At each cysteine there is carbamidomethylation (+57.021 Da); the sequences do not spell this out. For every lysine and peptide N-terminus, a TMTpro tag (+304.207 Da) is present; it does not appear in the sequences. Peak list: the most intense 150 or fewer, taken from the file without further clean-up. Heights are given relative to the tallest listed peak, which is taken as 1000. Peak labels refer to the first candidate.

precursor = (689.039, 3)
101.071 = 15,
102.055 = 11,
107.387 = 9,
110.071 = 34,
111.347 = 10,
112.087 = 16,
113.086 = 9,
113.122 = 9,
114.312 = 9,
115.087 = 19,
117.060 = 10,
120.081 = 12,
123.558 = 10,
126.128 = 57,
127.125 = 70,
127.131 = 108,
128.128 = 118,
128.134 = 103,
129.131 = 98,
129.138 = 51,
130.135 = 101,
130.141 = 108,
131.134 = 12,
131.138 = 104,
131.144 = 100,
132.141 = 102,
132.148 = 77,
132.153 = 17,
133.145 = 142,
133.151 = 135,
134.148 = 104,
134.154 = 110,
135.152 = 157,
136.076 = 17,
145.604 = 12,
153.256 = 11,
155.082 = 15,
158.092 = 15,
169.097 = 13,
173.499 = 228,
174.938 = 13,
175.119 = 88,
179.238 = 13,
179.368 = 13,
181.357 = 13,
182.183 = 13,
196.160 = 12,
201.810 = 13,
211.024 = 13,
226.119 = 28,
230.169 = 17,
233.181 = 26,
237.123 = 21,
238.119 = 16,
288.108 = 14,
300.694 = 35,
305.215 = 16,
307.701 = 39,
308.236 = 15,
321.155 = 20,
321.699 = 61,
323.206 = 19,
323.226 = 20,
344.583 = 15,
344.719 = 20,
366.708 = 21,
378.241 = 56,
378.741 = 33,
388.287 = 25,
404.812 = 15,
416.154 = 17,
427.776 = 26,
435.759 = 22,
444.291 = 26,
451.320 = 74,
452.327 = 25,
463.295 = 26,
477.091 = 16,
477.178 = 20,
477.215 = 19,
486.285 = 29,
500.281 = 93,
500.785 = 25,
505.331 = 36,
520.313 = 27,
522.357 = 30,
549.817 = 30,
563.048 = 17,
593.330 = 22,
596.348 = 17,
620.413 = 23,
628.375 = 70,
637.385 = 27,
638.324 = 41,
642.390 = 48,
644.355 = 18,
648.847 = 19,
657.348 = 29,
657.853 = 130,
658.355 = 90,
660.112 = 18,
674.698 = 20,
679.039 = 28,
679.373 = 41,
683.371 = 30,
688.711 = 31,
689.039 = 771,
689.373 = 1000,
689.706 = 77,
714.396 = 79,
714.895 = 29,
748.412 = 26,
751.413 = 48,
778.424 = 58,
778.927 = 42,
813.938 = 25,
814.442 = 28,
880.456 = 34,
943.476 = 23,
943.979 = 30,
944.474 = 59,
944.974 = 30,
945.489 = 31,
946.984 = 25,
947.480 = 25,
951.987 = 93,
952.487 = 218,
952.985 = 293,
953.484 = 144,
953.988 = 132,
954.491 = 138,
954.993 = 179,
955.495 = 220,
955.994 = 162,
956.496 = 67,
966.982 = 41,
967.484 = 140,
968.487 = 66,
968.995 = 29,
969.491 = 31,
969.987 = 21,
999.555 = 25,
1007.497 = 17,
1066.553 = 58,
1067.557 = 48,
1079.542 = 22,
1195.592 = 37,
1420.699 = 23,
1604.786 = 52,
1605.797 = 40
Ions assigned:
  175.12 y1
  638.32 y5
  751.41 y6
  880.46 y7
  967.48 y8
  1066.55 y9
  1195.59 y10
  1420.70 y12
  1604.79 y14
  323.21 b3^2
  435.76 b5^2
  999.56 b6
  500.28 b6^2
  549.82 b7^2
  593.33 b8^2
  657.85 b9^2
  714.40 b10^2
  778.42 b11^2
  813.94 b12^2
  158.09 y1-NH3
  321.16 y2-NH3
  628.38 b3-NH3
  648.85 b9-H2O^2
  683.37 prec-NH3^3
  689.04 prec^3
  101.07 imm. Q
  102.06 imm. E
  112.09 imm. R-NH3
  136.08 imm. Y
  305.22 whole tag
  126.13 reporter
  127.13 reporter
  127.13 reporter
  128.13 reporter
  128.13 reporter
  129.13 reporter
  129.14 reporter
  130.14 reporter
  130.14 reporter
  131.13 reporter
  131.14 reporter
  131.14 reporter
  132.14 reporter
  132.15 reporter
  132.15 reporter
  133.15 reporter
  133.15 reporter
  134.15 reporter
  134.15 reporter
  135.15 reporter
  500.79 b6^2+i
  658.36 b9^2+i
  689.37 prec^3+i
  689.71 prec^3+2i
  714.90 b10^2+i
  778.93 b11^2+i
  814.44 b12^2+i
  968.49 y8+i
  969.49 y8+2i
  1067.56 y9+i
  1605.80 y14+i
Candidate peptides:
1. RPSPQEVSELQATYR: confident
PTMs: only the fixed ones; Chemical formula: C83[13C]7H146N24[15N]2O29; Matched intensity: 59%; Cleavages seen: 11 of 14; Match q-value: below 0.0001; Protein's organism: Mus musculus; Neutral mass: 2064.095 Da; Stretches of unproven order: P2-S3, P4-Q5, T13-Y14

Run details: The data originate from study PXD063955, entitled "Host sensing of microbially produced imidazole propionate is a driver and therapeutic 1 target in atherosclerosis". Biological source: Mus musculus. enzyme=trypsin. Spectra from Orbitrap Fusion, fragmentation method HCD.